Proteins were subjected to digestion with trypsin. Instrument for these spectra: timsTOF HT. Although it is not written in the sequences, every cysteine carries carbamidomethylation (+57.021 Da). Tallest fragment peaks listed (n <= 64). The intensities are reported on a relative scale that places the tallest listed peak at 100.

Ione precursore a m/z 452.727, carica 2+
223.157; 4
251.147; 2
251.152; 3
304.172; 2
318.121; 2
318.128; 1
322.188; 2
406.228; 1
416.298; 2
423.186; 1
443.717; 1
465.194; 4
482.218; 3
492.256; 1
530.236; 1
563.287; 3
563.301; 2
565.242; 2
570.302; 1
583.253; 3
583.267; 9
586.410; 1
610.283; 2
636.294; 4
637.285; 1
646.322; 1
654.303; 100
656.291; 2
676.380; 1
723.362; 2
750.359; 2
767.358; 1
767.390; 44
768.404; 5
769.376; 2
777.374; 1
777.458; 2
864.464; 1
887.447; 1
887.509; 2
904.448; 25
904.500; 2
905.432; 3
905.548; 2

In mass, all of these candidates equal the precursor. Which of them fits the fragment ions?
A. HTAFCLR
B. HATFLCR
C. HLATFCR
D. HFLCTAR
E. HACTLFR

C

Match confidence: 99%
Peak identities: 223.157 a2 | 251.152 b2 | 318.121 y2-NH3 | 322.188 b3 | 443.717 precursor-H2O 2+ | 465.194 y3-NH3 | 482.218 y3 | 570.302 b5 | 583.267 y4 | 636.294 y5-H2O | 637.285 y5-NH3 | 654.303 y5 | 750.359 y6-NH3 | 767.390 y6 | 904.448 precursor